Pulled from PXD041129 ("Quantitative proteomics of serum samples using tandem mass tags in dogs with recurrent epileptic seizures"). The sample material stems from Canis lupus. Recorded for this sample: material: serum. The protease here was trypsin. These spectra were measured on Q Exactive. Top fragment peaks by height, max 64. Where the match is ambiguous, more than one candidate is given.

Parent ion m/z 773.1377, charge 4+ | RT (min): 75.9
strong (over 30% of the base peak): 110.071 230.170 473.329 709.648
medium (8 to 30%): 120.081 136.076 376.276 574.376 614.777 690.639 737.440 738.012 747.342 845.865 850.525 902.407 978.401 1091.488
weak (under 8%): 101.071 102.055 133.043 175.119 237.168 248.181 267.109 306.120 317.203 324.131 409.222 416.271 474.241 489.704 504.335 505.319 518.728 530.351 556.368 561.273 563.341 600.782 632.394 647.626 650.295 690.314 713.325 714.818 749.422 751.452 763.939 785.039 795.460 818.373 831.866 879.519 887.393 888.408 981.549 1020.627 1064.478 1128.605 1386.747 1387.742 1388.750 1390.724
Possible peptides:
1) [TMT6plex]-EDSEQC[Carbamidomethyl]IHAEDFIHEGIIYTPK[TMT6plex]	99%
Chemical formula: C131[13C]8H211N31[15N]2O44S; Measured neutral mass: 3088.522 Da; Stretches of unproven order: E1-D2, D11-F12
Peak identities:
101.071	imm(Q)
102.055	imm(E)
110.071	imm(H)
120.081	imm(F)
133.043	imm(C(cam))
136.076	imm(Y)
230.170	intact tag
237.168	y2 2+
267.109	internal-HE
306.120	internal-HEG-H2O
324.131	internal-HEG
376.276	y1
473.329	y2
474.241	b2
556.368	y3-H2O
561.273	b3
574.376	y3
614.777	b8 2+
647.626	b14 3+
650.295	b9 2+
690.314	b4
690.639	b15 3+
709.648	b16 3+
714.818	b10 2+
737.440	y4
747.342	b17 3+
785.039	b18 3+
818.373	b5
845.865	b12 2+
850.525	y5
902.407	b13 2+
978.401	b6
1020.627	y7
1091.488	b7